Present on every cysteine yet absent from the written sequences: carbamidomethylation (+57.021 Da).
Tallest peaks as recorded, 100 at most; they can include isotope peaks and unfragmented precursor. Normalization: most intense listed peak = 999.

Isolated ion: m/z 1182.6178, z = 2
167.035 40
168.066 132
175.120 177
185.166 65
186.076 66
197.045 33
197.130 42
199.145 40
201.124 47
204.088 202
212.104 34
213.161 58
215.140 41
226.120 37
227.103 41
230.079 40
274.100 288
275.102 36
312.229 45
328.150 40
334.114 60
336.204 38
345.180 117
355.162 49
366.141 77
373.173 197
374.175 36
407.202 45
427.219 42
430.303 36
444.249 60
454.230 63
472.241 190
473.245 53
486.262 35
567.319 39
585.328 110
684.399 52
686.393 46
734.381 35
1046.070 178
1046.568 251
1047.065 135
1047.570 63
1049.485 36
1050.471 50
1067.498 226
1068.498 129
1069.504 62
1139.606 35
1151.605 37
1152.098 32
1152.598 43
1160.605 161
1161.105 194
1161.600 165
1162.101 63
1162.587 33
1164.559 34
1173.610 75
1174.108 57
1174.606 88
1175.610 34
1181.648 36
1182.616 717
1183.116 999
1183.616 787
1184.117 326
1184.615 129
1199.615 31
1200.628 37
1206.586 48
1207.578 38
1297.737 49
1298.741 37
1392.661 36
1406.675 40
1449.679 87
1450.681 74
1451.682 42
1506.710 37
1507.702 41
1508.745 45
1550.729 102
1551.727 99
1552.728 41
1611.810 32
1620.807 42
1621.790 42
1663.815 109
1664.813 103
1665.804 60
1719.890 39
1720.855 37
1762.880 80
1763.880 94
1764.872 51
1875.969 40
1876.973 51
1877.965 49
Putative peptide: TGDVVIVLTGWRPGSGFTNTMR
Conf.: fairly confident
Formula: C104H166N30O31S | Calculated monoisotopic mass: 2363.2056 Da | Error: +6.5 ppm | Matched intensity: 74% | Backbone bonds with an ion: 8 of 21 | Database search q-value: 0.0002 | From protein: Pyruvate kinase (PKM, A0A286Y0L7) | Residues: 505-526 | Neutral mass: 2363.221 Da
Ion assignments: 175.120 y1, 407.202 y3, 1067.498 y10, 1046.070 y19++, 274.100 b3, 373.173 b4, 472.241 b5, 585.328 b6, 684.399 b7, 1297.737 b12, 1049.485 y10-H2O, 1050.471 y10-NH3, 1206.586 y11-NH3, 1392.661 y12-NH3, 1449.679 y13-NH3, 1550.729 y14-NH3, 1663.815 y15-NH3, 1762.880 y16-NH3, 1875.969 y17-NH3, 355.162 b4-H2O, 454.230 b5-H2O, 567.319 b6-H2O, 345.180 a4, 444.249 a5, 1173.610 precursor-H2O++, 1182.616 precursor++, 185.166 internal VI-CO, 197.130 internal LT-H2O, 199.145 internal VV, 213.161 internal VI, 215.140 internal LT, 312.229 internal VVI, 275.102 b3 isotope, 374.175 b4 isotope, 473.245 b5 isotope, 1046.568 y19++ isotope, 1047.065 y19++ 2nd isotope, 1047.570 y19++ 3rd isotope, 1068.498 y10 isotope, 1069.504 y10 2nd isotope, 1174.108 precursor-H2O++ isotope, 1174.606 precursor-H2O++ 2nd isotope, 1183.116 precursor++ isotope, 1183.616 precursor++ 2nd isotope, 1184.117 precursor++ 3rd isotope, 1298.741 b12 isotope, 1450.681 y13-NH3 isotope, 1451.682 y13-NH3 2nd isotope, 1551.727 y14-NH3 isotope, 1552.728 y14-NH3 2nd isotope, 1664.813 y15-NH3 isotope, 1665.804 y15-NH3 2nd isotope, 1763.880 y16-NH3 isotope, 1764.872 y16-NH3 2nd isotope, 1876.973 y17-NH3 isotope, 1877.965 y17-NH3 2nd isotope

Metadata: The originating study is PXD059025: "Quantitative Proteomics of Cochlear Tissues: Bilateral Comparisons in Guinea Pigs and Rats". Species in the dataset: Rattus norvegicus and Cavia porcellus. Conditions of this sample: run type: fraction series; material: cochlea (whole tissue); health: healthy; extract: SDS-PAGE in-gel trypsin digest; fraction: gel slice 4. Proteolysis: trypsin. The instrument was Q Exactive, and the fragmentation method was HCD.